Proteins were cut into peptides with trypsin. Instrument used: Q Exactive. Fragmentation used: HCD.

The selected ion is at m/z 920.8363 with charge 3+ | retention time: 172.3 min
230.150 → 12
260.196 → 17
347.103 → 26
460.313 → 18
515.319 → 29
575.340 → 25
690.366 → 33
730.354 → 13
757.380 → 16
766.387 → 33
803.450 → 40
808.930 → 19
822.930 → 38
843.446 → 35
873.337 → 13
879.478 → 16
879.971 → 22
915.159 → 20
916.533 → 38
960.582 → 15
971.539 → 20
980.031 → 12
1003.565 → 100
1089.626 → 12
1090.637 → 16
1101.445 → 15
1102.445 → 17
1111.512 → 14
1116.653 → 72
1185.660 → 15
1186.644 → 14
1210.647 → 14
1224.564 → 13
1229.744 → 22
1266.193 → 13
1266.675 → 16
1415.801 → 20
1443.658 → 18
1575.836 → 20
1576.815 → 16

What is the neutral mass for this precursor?
M = (m/z − 1.00728) × 3 = 2759.487 Da.

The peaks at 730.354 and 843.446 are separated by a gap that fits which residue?
That is a gap of 113.092, so it matches leucine or isoleucine (L/I) (residue mass 113.084).

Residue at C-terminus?
Lysine (K).

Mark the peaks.
230.150 b_2, 260.196 y_2, 347.103 C[+57.0215]GE internal, 460.313 y_4, 575.340 y_5, 690.366 y_6, 730.354 b_6, 757.380 b_13-H2O++, 766.387 b_13++, 803.450 y_7, 822.930 b_14++, 843.446 b_7, 879.478 b_15++, 915.159 p-NH3+++, 916.533 y_8, 971.539 b_8, 1003.565 y_9, 1116.653 y_10, 1185.660 b_10, 1229.744 y_11, 1415.801 y_13, 1575.836 y_14

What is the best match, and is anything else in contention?
#1 KTIEEELKTIC[+57.0215]GEILSLLDDSLIK | 0.99